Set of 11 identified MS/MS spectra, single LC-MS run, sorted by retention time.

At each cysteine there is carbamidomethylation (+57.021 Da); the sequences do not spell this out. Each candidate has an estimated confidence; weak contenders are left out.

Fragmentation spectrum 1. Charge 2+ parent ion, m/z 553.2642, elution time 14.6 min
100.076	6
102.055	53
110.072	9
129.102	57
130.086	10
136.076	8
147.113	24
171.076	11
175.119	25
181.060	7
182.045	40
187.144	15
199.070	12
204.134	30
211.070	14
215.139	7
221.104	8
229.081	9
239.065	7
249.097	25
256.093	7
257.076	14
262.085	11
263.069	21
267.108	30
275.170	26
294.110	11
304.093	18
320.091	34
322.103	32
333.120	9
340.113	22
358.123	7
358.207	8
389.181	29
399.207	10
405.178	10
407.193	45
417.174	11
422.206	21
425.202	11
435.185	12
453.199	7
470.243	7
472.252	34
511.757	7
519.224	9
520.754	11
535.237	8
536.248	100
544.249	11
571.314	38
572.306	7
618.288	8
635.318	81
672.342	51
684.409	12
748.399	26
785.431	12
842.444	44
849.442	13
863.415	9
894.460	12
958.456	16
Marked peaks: y1 +R at 175.119; y3 +SH at 399.207; y4 +A at 470.243; y6 +TT at 672.342; y7 +L at 785.431; y8 +G at 842.444; b2 +DM[+15.9949] at 263.069; b3 +G at 320.091; b2-CH4SO at 199.070; b3-CH4SO at 256.093; parent-NH3²⁺ at 544.249; immonium H at 110.072
Interpretation: DM[+15.9949]GLTTASHR selected as M+1
Match confidence: 0.90
Not ruled out: -
Mods: oxidation on M2
Molecular formula: C43H73N15O17S

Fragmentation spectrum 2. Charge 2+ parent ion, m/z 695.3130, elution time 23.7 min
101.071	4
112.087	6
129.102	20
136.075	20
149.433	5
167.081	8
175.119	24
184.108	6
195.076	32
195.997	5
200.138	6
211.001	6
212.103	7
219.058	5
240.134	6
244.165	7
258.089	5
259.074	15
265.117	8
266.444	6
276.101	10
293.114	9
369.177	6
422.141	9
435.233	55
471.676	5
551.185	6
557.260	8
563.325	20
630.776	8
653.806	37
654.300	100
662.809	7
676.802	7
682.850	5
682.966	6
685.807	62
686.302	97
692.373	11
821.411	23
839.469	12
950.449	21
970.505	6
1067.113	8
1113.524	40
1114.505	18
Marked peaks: y1 +R at 175.119; y3 +PY at 435.233; y4 +K at 563.325; y5 +E at 692.373; y6 +E at 821.411; y7 +E at 950.449; y8 +Y at 1113.524; y8²⁺ at 557.260; y9²⁺ +M[+15.9949] at 630.776; b2 +QM[+15.9949] at 276.101; b2-CH4SO at 212.103; b2-H2O at 258.089; b2-NH3 at 259.074; b3-NH3 at 422.141; b4-NH3 at 551.185; a1 at 101.071; parent-CH4SO²⁺ at 662.809; parent-H2O²⁺ at 685.807; parent-NH3²⁺ at 686.302; int(YE-CO) at 265.117; int(YE) at 293.114; immonium R-NH3 at 112.087; immonium Y at 136.075
Interpretation: QM[+15.9949]YEEEKPYR selected as M+1
Match confidence: 0.99
Not ruled out: -
Mods: oxidation on M2
Molecular formula: C60H89N15O21S
Source protein: Eukaryotic translation initiation factor 3 subunit B (AXG93_2646s1190, A0A176W7B0)
Position in protein: 690-699

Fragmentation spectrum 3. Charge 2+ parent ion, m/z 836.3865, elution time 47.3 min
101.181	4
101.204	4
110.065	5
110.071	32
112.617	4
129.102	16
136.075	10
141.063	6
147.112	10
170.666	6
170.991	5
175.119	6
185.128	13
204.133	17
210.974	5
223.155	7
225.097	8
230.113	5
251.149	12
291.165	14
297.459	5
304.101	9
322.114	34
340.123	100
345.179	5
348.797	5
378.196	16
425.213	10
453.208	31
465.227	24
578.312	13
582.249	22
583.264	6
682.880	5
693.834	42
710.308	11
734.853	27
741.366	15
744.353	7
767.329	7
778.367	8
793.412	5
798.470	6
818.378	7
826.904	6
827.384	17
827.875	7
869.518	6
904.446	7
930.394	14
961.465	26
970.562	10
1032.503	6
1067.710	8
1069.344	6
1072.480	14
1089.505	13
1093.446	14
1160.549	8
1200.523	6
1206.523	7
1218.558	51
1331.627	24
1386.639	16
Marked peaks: y1 +K at 147.112; y2 +G at 204.133; y3 +S at 291.165; y4 +S at 378.196; y5 +S at 465.227; y6 +L at 578.312; y7 +Y at 741.366; y8 +Y at 904.446; y9 +G at 961.465; y10 +Q at 1089.505; y11 +E at 1218.558; y12 +I at 1331.627; y13²⁺ +H at 734.853; y14²⁺ +S at 778.367; b3 +DSH at 340.123; b4 +I at 453.208; b5 +E at 582.249; b6 +Q at 710.308; b7 +G at 767.329; b8 +Y at 930.394; b9 +Y at 1093.446; b10 +L at 1206.523; y1-H2O at 129.102; y10-NH3 at 1072.480; b3-H2O at 322.114; a4 at 425.213; int(HI-CO) at 223.155; int(SH) at 225.097; int(HI) at 251.149; immonium H at 110.071; immonium Y at 136.075
Interpretation: DSHIEQGYYLSSSGK selected as M+1
Match confidence: 0.99
Not ruled out: -
Mods: none
Molecular formula: C72H107N19O27

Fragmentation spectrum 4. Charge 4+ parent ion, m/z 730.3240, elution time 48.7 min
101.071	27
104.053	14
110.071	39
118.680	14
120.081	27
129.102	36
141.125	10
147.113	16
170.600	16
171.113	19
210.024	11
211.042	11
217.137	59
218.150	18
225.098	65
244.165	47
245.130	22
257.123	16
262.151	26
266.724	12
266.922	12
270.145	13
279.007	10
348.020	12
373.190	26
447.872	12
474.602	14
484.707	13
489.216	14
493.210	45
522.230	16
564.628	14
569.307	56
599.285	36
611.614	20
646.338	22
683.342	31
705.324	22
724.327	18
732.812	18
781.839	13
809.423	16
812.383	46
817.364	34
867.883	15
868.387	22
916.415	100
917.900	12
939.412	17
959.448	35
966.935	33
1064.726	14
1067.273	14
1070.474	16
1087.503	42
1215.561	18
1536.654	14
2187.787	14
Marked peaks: y1 +K at 147.113; y2 +A at 218.150; y8 at 939.412; y14²⁺ at 781.839; y15²⁺ +A at 817.364; y16²⁺ +T at 867.883; y17²⁺ +P at 916.415; y18²⁺ +T at 966.935; b2 +HS at 225.098; b5 +PAE at 522.230; b7 +TT at 724.327; b9²⁺ +NM[+15.9949] at 493.210; y1-H2O at 129.102; int(PTA) at 270.145; immonium Q at 101.071; immonium M at 104.053; immonium H at 110.071; immonium F at 120.081; y16²⁺ M+1 at 868.387
Interpretation: HSPAETTNM[+15.9949]TPTAVDGNTHQEEGFMAK selected as M+1
Match confidence: 0.90
Not ruled out: -
Mods: oxidation on M9
Molecular formula: C120H185N35O46S2

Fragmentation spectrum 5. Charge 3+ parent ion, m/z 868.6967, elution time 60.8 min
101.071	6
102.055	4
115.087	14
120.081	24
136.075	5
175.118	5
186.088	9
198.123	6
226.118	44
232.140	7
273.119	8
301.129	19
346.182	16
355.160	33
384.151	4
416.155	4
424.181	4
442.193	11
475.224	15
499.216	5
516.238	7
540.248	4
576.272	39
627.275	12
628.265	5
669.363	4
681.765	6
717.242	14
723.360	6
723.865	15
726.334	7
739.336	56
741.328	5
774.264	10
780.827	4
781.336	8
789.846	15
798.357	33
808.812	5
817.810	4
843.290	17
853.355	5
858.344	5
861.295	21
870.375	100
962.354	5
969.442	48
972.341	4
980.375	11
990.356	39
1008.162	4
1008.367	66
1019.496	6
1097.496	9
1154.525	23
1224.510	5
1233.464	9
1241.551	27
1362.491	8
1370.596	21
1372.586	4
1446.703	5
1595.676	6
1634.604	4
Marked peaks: y1 +R at 175.118; y2 +G at 232.140; y3 +N at 346.182; y4 +E at 475.224; y5 +T at 576.272; y6 +Y at 739.336; y7 +M at 870.375; y8 +V at 969.442; y9 +Q at 1097.496; y10 +G at 1154.525; y11 +S at 1241.551; y12 +E at 1370.596; y14²⁺ +PQ at 798.357; b2 +YH at 301.129; b3 +D at 416.155; b6 +DGE at 717.242; b7 +G at 774.264; b8 +S at 861.295; b9 +F at 1008.367; b12²⁺ +PQE at 681.765; b15²⁺ +SGQ at 817.810; y7-NH3 at 853.355; y9-H2O²⁺ at 540.248; y14-NH3²⁺ at 789.846; b8-H2O at 843.290; b9-H2O at 990.356; b15-H2O²⁺ at 808.812; b16-H2O²⁺ at 858.344; a9 at 980.375; int(GQ) at 186.088; int(PQ-CO) at 198.123; int(PQ) at 226.118; int(SGQ) at 273.119; int(PQE) at 355.160; int(PQES) at 442.193; int(PQESG) at 499.216; int(PQESGQ) at 627.275; immonium Q at 101.071; immonium E at 102.055; immonium F at 120.081; immonium Y at 136.075
Interpretation: YHDDGEGSFPQESGQVMYTENGR selected as M+1
Match confidence: 0.99
Not ruled out: -
Mods: none
Molecular formula: C109H155N31O42S
Source protein: Uncharacterized protein (AXG93_2584s1480, A0A176VGN8)
Position in protein: 552-574

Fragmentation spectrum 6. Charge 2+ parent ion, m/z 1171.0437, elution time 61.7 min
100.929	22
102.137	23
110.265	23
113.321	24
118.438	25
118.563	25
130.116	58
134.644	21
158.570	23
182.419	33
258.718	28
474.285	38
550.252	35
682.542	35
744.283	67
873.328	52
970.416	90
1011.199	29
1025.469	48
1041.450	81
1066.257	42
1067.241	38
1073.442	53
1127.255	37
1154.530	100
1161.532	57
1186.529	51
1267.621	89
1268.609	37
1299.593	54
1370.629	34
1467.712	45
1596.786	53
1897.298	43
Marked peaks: y6 at 550.252; y10 at 970.416; y11 +A at 1041.450; y12 +L at 1154.530; y13 +I at 1267.621; y15 +TV at 1467.712; y16 +E at 1596.786; b6 at 744.283; b7 +E at 873.328; b9 +TV at 1073.442; b10 +I at 1186.529; b11 +L at 1299.593; b12 +A at 1370.629; parent-H2O²⁺ at 1161.532
Interpretation: YQEEGHETVILAGAEYGSGSSR selected as M+1
Match confidence: 0.90
Not ruled out: -
Mods: none
Molecular formula: C99H150N28O38
Source protein: aconitate hydratase (AXG93_1409s1050, A0A176WHX0)
Position in protein: 998-1019

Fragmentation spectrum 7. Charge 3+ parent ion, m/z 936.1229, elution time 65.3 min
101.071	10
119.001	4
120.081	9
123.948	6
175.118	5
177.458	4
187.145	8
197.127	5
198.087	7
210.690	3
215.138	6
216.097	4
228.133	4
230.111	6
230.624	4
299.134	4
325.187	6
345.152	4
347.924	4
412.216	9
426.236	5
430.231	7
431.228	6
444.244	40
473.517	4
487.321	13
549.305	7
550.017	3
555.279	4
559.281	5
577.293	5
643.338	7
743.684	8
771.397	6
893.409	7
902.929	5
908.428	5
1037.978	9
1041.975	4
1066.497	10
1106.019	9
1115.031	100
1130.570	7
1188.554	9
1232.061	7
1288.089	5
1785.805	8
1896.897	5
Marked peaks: y4 at 444.244; y6 +AQ at 643.338; y7 +Q at 771.397; y10 +PYV at 1130.570; y19²⁺ at 1037.978; y20²⁺ +G at 1066.497; y21²⁺ +P at 1115.031; y22²⁺ +F at 1188.554; y23²⁺ +S at 1232.061; b2 +LT at 215.138; b4 +QS at 430.231; b5 +F at 577.293; y4-H2O at 426.236; y5-NH3 at 555.279; y21-H2O²⁺ at 1106.019; b2-H2O at 197.127; b3-H2O at 325.187; b4-H2O at 412.216; b5-H2O at 559.281; a2 at 187.145; int(QS-H2O) at 198.087; int(QS) at 216.097; int(VQ) at 228.133; int(TQ) at 230.111; immonium Q at 101.071; immonium F at 120.081
Interpretation: LTQSFPGPYGSQTHSSPYVQAQPEAK selected as M+1
Match confidence: 0.90
Not ruled out: -
Mods: none
Molecular formula: C125H185N33O41
Source protein: C2 domain-containing protein (AXG93_786s1260, A0A176WI79)
Position in protein: 128-153

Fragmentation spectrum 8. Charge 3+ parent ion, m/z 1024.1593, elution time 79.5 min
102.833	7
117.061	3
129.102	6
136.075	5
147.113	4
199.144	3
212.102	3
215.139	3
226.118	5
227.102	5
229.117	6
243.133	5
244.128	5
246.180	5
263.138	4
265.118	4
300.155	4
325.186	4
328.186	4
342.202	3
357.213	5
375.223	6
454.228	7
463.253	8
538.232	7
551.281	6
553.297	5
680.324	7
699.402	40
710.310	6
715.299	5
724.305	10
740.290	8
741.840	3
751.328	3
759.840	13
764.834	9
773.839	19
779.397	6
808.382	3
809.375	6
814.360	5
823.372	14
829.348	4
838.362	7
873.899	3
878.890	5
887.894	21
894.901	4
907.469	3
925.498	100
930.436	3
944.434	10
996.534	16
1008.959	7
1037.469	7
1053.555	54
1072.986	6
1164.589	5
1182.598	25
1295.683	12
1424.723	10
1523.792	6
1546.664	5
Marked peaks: y1 +K at 147.113; y2 +V at 246.180; y3 +E at 375.223; y6 +PNI at 699.402; y8 +PE at 925.498; y8²⁺ at 463.253; y9 +A at 996.534; y10 +G at 1053.555; y11 +E at 1182.598; y12 +L at 1295.683; y13 +E at 1424.723; y14 +V at 1523.792; b2 +DK at 244.128; b4 +FM[+15.9949] at 538.232; b6 +SD at 740.290; b12²⁺ at 724.305; b13 +V at 1546.664; b13²⁺ at 773.839; b14²⁺ +V at 823.372; b15²⁺ +E at 887.894; b16²⁺ +L at 944.434; b17²⁺ +E at 1008.959; b18²⁺ +G at 1037.469; b19²⁺ +A at 1072.986; y1-H2O at 129.102; y3-H2O at 357.213; y11-H2O at 1164.589; b2-H2O at 226.118; b2-NH3 at 227.102; b12-H2O²⁺ at 715.299; b13-H2O²⁺ at 764.834; b14-H2O²⁺ at 814.360; b15-H2O²⁺ at 878.890; int(VV) at 199.144; int(PN) at 212.102; int(EL-CO) at 215.139; int(VE) at 229.117; int(EL) at 243.133; int(YV) at 263.138; int(TY) at 265.118; int(LEG) at 300.155; int(PNI) at 325.186; int(VVE) at 328.186; int(VEL) at 342.202; int(EPNI) at 454.228; int(PEPNI) at 551.281; int(PNIEV) at 553.297; int(PEPNIE) at 680.324; immonium Y at 136.075
Interpretation: DKFM[+15.9949]SDGKEETYVVELEGAPEPNIEVK selected as M+1
Match confidence: 0.99
Not ruled out: -
Mods: oxidation on M4
Molecular formula: C134H209N31O49S

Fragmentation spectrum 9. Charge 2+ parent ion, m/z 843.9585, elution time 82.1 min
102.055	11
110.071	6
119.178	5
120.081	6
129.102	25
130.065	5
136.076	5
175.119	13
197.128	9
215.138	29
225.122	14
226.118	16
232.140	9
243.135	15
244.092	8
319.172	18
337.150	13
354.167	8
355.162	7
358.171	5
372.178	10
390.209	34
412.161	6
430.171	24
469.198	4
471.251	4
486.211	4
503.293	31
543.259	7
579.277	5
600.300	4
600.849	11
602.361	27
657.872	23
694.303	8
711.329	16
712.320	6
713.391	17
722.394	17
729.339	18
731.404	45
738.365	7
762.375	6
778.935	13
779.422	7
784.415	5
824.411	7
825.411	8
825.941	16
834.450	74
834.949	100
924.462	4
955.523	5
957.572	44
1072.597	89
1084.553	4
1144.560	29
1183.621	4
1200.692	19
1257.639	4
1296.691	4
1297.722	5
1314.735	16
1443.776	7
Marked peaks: y1 +R at 175.119; y2 +G at 232.140; y3 +S at 319.172; y4 +A at 390.209; y5 +I at 503.293; y6 +V at 602.361; y7 +E at 731.404; y9 +IL at 957.572; y10 +D at 1072.597; y11 +K at 1200.692; y11²⁺ at 600.849; y12 +N at 1314.735; y12²⁺ at 657.872; y13 +E at 1443.776; y13²⁺ at 722.394; y14²⁺ +L at 778.935; b2 +EL at 243.135; b3 +E at 372.178; b6 +NKD at 729.339; b9 +ILE at 1084.553; b10 +V at 1183.621; b11 +I at 1296.691; y7-H2O at 713.391; b2-H2O at 225.122; b3-H2O at 354.167; b6-H2O at 711.329; b6-NH3 at 712.320; b7-H2O at 824.411; a1 at 102.055; a2 at 215.138; parent-H2O²⁺ at 834.450; parent-NH3²⁺ at 834.949; int(EN) at 244.092; int(NKD) at 358.171; b7-H2O M+1 at 825.411
Interpretation: ELENKDILEVIASGR selected as M+1
Match confidence: 0.99
Not ruled out: -
Mods: none
Molecular formula: C72H124N20O26
Source protein: Uncharacterized protein (AXG93_2145s1470, A0A176VYG5)
Position in protein: 45-59

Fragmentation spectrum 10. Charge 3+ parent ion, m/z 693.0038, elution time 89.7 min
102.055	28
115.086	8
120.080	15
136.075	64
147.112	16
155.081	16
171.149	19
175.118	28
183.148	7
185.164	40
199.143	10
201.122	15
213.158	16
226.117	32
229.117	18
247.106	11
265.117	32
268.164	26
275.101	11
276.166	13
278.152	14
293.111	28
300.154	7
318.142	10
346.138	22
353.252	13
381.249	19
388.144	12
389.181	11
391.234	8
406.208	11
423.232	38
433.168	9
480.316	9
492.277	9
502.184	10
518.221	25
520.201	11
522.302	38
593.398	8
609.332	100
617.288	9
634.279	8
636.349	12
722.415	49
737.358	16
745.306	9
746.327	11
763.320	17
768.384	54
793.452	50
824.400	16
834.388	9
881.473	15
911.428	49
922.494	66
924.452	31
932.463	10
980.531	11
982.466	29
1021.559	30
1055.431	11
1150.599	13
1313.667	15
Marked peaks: y1 +R at 175.118; y2 +T at 276.166; y3 +F at 423.232; y4 +V at 522.302; y5 +S at 609.332; y6 +L at 722.415; y7 +A at 793.452; y8 +E at 922.494; y9 +V at 1021.559; y10 +E at 1150.599; y11 +Y at 1313.667; b2 +EY at 293.111; b7 at 763.320; b9 +YE at 1055.431; y3-NH3 at 406.208; b2-H2O at 275.101; b3-H2O at 346.138; b4-H2O at 433.168; b5-H2O at 520.201; b7-H2O at 745.306; a1 at 102.055; a2 at 265.117; int(LS) at 201.122; int(PQ) at 226.117; int(EV) at 229.117; int(VEA) at 300.154; int(PQY) at 389.181; int(PQYE) at 518.221; int(PQYEV) at 617.288; int(PQYEVE) at 746.327; immonium F at 120.080; immonium Y at 136.075
Interpretation: EYASSPQYEVEALSVFTR selected as M+1
Match confidence: 0.99
Not ruled out: -
Mods: none
Molecular formula: C93H138N22O32
Source protein: EF-hand domain-containing protein (AXG93_4461s1300, A0A176WRB5)
Position in protein: 121-138

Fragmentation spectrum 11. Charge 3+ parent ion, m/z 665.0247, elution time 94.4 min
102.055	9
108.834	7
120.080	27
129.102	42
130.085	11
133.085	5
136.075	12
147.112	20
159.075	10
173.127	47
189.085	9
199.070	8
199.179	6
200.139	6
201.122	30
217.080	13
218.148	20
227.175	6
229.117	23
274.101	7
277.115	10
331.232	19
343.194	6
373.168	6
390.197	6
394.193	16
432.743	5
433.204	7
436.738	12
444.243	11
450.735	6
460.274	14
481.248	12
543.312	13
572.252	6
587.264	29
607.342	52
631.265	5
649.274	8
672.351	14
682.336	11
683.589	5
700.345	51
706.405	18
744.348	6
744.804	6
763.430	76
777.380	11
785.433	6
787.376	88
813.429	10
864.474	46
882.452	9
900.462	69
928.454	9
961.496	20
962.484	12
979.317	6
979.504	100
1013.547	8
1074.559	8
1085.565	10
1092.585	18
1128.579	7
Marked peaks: y1 +K at 147.112; y2 +A at 218.148; y3 +L at 331.232; y4 +E at 460.274; y5 +F at 607.342; y6 +V at 706.405; y7 +G at 763.430; y8 +T at 864.474; y8²⁺ at 432.743; y9 +D at 979.504; y10 +L at 1092.585; b2 +TV at 201.122; b4 +KD at 444.243; b5 +V at 543.312; b6 +E at 672.351; b7 +D at 787.376; b7²⁺ at 394.193; b8 +L at 900.462; b8²⁺ at 450.735; b9 +L at 1013.547; b10 +D at 1128.579; y1-H2O at 129.102; y1-NH3 at 130.085; y2-H2O at 200.139; y9-H2O at 961.496; y9-NH3 at 962.484; y9-H2O²⁺ at 481.248; b8-H2O at 882.452; a2 at 173.127; int(TG) at 159.075; int(DT-CO) at 189.085; int(DT-H2O) at 199.070; int(LL-CO) at 199.179; int(DT) at 217.080; int(LL) at 227.175; int(VE) at 229.117; int(DTG) at 274.101; int(FE) at 277.115; int(VKD) at 343.194; int(DTGV) at 373.168; int(FEL) at 390.197; int(GVFE) at 433.204; immonium E at 102.055; immonium F at 120.080
Interpretation: TVKDVEDLLDTGVFELAK selected as M+1
Match confidence: 0.99
Not ruled out: -
Mods: none
Molecular formula: C89H146N20O31
Source protein: Peptidase S49 domain-containing protein (AXG93_458s1030, A0A176VXB6)
Position in protein: 476-493

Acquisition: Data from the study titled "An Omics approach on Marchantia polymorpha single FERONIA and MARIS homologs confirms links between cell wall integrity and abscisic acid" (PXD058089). The sample was obtained from Marchantia polymorpha. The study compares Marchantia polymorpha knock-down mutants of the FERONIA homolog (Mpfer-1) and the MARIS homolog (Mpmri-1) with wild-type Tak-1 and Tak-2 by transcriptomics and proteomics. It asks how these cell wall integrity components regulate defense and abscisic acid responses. Recorded for this sample: run type: fraction series; material: thallus with rhizoids; pooled conditions: Tak-1, Tak-2, Mpfer-1, Mpmri-1; extract: strong cation exchange fractionation; fraction: SCX fraction 7. The sample was digested using trypsin. Instrument: Q Exactive Plus; fragmentation: HCD.